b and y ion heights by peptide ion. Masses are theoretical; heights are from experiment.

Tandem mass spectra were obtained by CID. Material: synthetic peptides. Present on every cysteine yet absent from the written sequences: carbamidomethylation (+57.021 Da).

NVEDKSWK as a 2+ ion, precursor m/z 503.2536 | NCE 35
147.113: 2 y1
214.119: 19 b2
333.192: 5 y2
343.161: 5 b3
396.698: 5 y6²⁺
420.224: 10 y3
430.201: 2 b7²⁺
446.232: 24 y7²⁺
458.188: 10 b4
548.319: 19 y4
586.283: 2 b5
663.346: 19 y5
673.315: 3 b6
792.389: 100 y6
859.394: 5 b7
891.457: 3 y7

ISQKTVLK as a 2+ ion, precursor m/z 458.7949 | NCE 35
147.113: 10 y1
201.123: 12 b2
260.197: 9 y2
329.182: 2 b3
359.265: 15 y3
385.742: 2 b7²⁺
402.253: 100 y7²⁺
558.325: 4 b5
588.408: 21 y5
657.393: 10 b6
716.466: 24 y6
770.477: 22 b7
803.499: 24 y7

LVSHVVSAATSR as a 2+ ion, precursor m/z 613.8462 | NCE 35
213.160: 16 b2
262.151: 1 y2
300.192: 2 b3
363.199: 4 y3
434.236: 9 y4
437.251: 14 b4
464.254: 29 y9²⁺
505.273: 11 y5
507.770: 87 y10²⁺
536.319: 43 b5
557.304: 9 y11²⁺
592.305: 39 y6
635.388: 13 b6
691.373: 100 y7
722.420: 4 b7
790.442: 48 y8
793.457: 4 b8
864.494: 4 b9
927.501: 5 y9
965.541: 2 b10
1014.533: 25 y10
1052.573: 2 b11

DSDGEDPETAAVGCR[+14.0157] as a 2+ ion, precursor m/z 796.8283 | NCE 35
318.093: 2 b3
349.165: 2 y2
375.115: 3 b4
406.187: 51 y3
487.740: 4 y9²⁺
504.157: 16 b5
505.255: 30 y4
545.253: 2 y10²⁺
576.292: 38 y5
619.184: 42 b6
638.285: 8 y12²⁺
647.329: 17 y6
695.799: 10 y13²⁺
739.315: 2 y14²⁺
748.377: 17 y7
845.280: 11 b8
877.420: 3 y8
946.327: 11 b9
974.472: 100 y9
1017.364: 24 b10
1088.401: 19 b11
1089.499: 55 y10
1187.470: 44 b12
1218.542: 3 y11
1244.491: 2 b13
1275.563: 2 y12
1404.522: 4 b14

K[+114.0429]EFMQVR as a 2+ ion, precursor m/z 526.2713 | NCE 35
175.119: 8 y1
274.187: 11 y2
372.188: 23 b2
402.246: 17 y3
519.256: 12 b3
533.286: 24 y4
650.297: 8 b4
680.355: 100 y5
778.355: 6 b5
809.397: 13 y6
877.424: 10 b6

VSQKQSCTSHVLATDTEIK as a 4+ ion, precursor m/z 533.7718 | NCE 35
187.108: 6 b2
260.197: 5 y2
353.685: 2 y6²⁺
381.845: 1 b10³⁺
389.239: 1 y3
409.695: 2 b7²⁺
414.868: 6 b11³⁺
438.902: 1 y12³⁺
443.261: 5 b4
452.563: 9 b12³⁺
460.219: 2 b8²⁺
476.242: 7 b13³⁺
490.287: 7 y4
492.245: 2 y13³⁺
495.279: 3 y9²⁺
503.735: 2 b9²⁺
509.924: 3 b14³⁺
521.256: 7 y14³⁺
548.267: 1 b15³⁺
563.809: 3 y10²⁺
572.264: 11 b10²⁺
605.314: 7 y5
607.325: 15 y11²⁺
621.798: 8 b11²⁺
624.963: 2 b17³⁺
649.326: 23 y17³⁺
658.352: 8 b6
678.340: 100 b12²⁺
706.362: 14 y6
713.859: 12 b13²⁺
737.864: 3 y13²⁺
764.383: 2 b14²⁺
777.399: 9 y7
781.380: 4 y14²⁺
821.896: 4 b15²⁺
845.409: 2 y15²⁺
872.420: 2 b16²⁺
890.483: 6 y8
936.941: 1 b17²⁺